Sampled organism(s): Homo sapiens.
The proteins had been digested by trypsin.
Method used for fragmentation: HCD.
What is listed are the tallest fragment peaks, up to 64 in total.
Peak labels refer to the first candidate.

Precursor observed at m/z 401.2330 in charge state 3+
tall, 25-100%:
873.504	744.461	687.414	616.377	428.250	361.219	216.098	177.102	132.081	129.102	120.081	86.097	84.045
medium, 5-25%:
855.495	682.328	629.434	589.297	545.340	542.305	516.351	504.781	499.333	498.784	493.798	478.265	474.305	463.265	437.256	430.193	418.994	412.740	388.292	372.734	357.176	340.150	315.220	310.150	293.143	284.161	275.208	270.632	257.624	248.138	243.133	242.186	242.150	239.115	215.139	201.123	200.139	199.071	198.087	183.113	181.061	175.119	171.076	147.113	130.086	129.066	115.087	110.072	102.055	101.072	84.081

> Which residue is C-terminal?
Lysine [K].

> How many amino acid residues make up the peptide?
10 residues long.

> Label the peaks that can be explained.
147.11 is y1+ +K, 275.21 is y2+ +K, 388.29 is y3+ +I, 516.35 is y4+ +Q, 629.43 is y5+ +L, 315.22 is y5++, 744.46 is y6+ +D, 372.73 is y6++, 873.50 is y7+ +E, 437.26 is y7++, 493.80 is y8++ +I, 216.10 is b2+ +TN, 129.10 is y1-H2O+, 130.09 is y1-NH3+, 855.50 is y7-H2O+, 428.25 is y7-H2O++, 542.31 is y9-NH3++, 198.09 is b2-H2O+, 199.07 is b2-NH3+, 357.18 is internal NIE, 84.05 is E-H2O immonium, 84.08 is K-NH3 immonium, 86.10 is L/I immonium, 101.07 is Q immonium, 102.06 is E immonium

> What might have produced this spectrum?
TNIEDLQIKK
Confidence: confident
Also possible: none